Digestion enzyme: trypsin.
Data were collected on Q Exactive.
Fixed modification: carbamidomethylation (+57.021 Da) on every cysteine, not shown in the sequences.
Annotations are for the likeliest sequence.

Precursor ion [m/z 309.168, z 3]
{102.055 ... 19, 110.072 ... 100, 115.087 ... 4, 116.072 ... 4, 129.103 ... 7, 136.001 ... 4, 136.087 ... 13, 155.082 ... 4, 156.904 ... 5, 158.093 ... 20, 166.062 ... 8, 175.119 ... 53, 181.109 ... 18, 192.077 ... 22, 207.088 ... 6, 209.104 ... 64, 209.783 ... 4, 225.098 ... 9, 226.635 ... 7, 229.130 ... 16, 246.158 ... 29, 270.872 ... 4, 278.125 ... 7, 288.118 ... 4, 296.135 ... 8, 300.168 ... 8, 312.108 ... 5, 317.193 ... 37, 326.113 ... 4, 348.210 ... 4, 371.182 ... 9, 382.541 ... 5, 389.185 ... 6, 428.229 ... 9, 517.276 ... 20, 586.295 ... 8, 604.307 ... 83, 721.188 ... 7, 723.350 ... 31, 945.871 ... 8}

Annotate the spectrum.
y1+ at 175.119, y2+ at 246.158, y3+ at 317.193, y5+ at 517.276, y6+ at 604.307, y7++ at 371.182, y1-NH3+ at 158.093, y2-NH3+ at 229.130, y3-NH3+ at 300.168, y4-H2O+ at 428.229, y6-H2O+ at 586.295, y7-H2O+ at 723.350, internal AH-CO at 181.109, internal HS-H2O at 207.088, internal AH at 209.104, internal HS at 225.098, internal AHS-H2O at 278.125, internal SAE at 288.118, internal AHS at 296.135, immonium E at 102.055, immonium H at 110.072

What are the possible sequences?
LAHSAEAAR
Estimated confidence: near certain, 99%

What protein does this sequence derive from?
Divergent polysaccharide deacetylase (TPHV1_110093, A0A0B7GTL0, Treponema phagedenis), residues 266 to 274 (other genes whose proteins hold it: 1).

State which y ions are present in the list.
y1, y2, y3, y5, y6 and y7.

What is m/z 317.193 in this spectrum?
m/z 317.193 represents y3+, namely the last 3 residues (AAR), charge 1+.

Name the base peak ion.
m/z: 110.072 | Ion: immonium H | Description: the immonium ion of histidine